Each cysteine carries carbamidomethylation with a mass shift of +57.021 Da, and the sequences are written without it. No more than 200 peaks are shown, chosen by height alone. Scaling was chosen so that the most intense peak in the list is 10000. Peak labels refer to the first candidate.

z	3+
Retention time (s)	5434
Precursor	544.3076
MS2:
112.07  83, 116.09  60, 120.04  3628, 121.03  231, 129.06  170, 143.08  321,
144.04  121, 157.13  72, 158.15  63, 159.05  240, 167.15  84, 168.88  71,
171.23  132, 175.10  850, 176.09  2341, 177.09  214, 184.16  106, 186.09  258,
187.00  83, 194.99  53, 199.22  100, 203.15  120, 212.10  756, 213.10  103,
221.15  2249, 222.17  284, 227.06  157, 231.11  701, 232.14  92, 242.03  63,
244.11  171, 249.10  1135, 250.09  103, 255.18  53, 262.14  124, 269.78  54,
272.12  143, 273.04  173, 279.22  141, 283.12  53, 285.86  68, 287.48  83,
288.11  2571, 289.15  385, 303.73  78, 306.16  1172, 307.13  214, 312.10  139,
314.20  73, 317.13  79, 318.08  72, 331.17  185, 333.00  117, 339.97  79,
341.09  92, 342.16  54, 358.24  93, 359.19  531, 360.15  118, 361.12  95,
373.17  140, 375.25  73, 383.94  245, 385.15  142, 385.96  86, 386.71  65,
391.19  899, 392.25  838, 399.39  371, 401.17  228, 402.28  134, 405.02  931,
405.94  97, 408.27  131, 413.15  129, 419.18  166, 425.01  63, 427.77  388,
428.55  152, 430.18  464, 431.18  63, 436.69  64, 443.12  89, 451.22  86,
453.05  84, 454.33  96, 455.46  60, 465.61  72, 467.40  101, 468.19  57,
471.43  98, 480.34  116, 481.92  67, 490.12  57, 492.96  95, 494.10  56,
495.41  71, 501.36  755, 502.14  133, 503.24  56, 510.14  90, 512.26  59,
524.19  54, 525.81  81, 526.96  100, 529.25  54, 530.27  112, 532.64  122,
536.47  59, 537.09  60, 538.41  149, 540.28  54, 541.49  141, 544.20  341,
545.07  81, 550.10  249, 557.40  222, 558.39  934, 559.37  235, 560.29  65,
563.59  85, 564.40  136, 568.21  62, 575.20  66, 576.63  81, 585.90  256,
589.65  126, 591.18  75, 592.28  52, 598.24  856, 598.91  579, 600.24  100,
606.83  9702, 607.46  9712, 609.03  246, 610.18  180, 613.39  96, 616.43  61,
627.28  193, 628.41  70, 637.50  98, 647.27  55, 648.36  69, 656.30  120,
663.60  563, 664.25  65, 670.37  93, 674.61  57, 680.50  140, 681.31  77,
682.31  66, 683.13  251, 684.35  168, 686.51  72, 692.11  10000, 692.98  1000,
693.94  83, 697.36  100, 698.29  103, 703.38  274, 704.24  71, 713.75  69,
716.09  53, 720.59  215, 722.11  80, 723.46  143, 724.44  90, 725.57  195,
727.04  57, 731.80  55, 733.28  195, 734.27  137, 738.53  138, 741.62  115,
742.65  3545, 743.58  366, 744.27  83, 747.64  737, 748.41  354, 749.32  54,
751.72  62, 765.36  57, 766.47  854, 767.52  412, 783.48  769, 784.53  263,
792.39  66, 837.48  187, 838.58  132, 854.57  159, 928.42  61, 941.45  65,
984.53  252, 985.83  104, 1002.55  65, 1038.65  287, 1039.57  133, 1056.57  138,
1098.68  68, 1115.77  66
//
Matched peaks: 120.04 imm(F), 175.10 y1, 221.15 a2, 231.11 b2-H2O, 249.10 b2, 288.11 b3-H2O, 306.16 b3, 391.19 a4, 401.17 b4-H2O, 405.02 y10(3+), 427.77 y7(2+), 501.36 y8(2+), 557.40 y4, 558.39 y9(2+), 598.24 y10-H2O(2+) or y10-NH3(2+), 606.83 y10(2+), 663.60 y11(2+), 692.11 y12(2+), 742.65 y13(2+), 766.47 y6-NH3, 767.52 y6-NH3 13C, 783.48 y6, 784.53 y6 13C
Best hit: FTGLPNFAPEILRR, probability 99%
Molecular formula: C76H119N21O19; Theoretical neutral mass: 1629.8991 Da; Matched intensity: 54%; Cleavages seen: 10 of 13; Neutral mass: 1629.901 Da

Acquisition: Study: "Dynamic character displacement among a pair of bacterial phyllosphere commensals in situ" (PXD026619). The study covers Rhizobium sp. Leaf68 and Sphingomonas sp. Leaf257. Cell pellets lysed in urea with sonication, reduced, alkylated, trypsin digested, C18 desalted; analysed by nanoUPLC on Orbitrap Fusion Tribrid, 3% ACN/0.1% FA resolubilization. The protease used was trypsin. Acquisition: HCD on Orbitrap Fusion. MS2 resolution: low (0.5 m/z tolerance).